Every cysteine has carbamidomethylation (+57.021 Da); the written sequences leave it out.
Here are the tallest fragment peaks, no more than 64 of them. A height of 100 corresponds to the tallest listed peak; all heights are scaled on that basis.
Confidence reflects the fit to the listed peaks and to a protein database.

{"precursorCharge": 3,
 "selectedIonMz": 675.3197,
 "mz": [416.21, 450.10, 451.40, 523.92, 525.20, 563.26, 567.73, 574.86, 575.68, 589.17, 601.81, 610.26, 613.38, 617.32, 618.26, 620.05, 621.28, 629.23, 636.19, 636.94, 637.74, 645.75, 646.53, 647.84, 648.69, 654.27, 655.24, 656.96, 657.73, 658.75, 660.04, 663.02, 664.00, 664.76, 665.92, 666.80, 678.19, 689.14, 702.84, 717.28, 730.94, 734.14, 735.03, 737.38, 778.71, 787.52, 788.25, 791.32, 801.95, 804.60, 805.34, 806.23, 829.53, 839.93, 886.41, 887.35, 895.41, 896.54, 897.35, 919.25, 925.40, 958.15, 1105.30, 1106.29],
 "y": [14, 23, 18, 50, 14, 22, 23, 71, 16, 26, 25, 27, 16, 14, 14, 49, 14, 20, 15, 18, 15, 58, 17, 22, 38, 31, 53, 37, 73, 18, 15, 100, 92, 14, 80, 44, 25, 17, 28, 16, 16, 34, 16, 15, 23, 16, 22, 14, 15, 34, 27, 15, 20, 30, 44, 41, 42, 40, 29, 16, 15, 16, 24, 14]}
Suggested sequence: AYGIEHWTFNANGLM(+15.99)QR (confident)
Theoretical neutral mass: 2022.9370 Da
Precursor mass error: +0.1 ppm
Neutral mass: 2022.937 Da
Fragment assignments: 450.10 y(3) | 563.26 y(4) | 620.05 y(5) | 734.14 y(6) | 805.34 y(7) | 919.25 y(8) | 895.41 y(15)^2 | 958.15 b(8) | 1105.30 b(9) | 610.26 b(10)^2 | 645.75 b(11)^2 | 702.84 b(12)^2 | 925.40 b(16)^2 | 788.25 y(7)-NH3 or b(14)^2 | 735.03 y(6) iso1 | 806.23 y(7) iso1 | 1106.29 b(9) iso1

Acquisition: The sample under study is from Ceratopteris richardii. Conditions of this sample: run type: fraction series; material: frond extract; extract: native extract, size exclusion chromatography. Digested with trypsin. Measurements were performed with Orbitrap Fusion as the instrument. The fragment scans are low resolution (about ±0.5 m/z).